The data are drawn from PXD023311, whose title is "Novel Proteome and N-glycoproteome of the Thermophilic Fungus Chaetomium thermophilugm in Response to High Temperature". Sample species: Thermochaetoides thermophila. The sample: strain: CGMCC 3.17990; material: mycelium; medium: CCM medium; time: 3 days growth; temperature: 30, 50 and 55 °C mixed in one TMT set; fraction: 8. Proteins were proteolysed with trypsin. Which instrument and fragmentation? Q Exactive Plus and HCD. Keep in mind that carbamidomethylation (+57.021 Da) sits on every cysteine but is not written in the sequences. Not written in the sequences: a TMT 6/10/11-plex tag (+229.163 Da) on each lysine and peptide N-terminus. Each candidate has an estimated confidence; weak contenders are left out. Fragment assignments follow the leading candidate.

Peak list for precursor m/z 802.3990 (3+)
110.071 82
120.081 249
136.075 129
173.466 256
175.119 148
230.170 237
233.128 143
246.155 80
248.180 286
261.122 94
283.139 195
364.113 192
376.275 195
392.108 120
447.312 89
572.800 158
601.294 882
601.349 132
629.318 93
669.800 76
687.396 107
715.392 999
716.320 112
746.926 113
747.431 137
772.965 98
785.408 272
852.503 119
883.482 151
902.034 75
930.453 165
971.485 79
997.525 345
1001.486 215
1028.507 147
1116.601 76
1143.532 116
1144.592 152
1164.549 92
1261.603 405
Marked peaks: 120.081 is F immonium; 136.075 is Y immonium; 175.119 is y1+; 230.170 is cleaved tag; 233.128 is internal PY-CO; 246.155 is y2+; 261.122 is internal PY; 283.139 is internal NPA; 601.294 is y5+; 601.349 is b4+; 687.396 is a5+; 715.392 is b5+; 716.320 is y6+; 883.482 is b7+; 930.453 is y8+; 997.525 is b8+; 1001.486 is y9+; 1116.601 is a9+; 1144.592 is b9+; 1164.549 is y10+; 1261.603 is y11+
Likeliest peptide: SNLGNPANFPYATIDPEEAR (firm, 99%)
PTMs: only the fixed ones
Error: -4.6 ppm
Bond coverage: 12 of 19
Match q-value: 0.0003
Observed mass: 2404.175 Da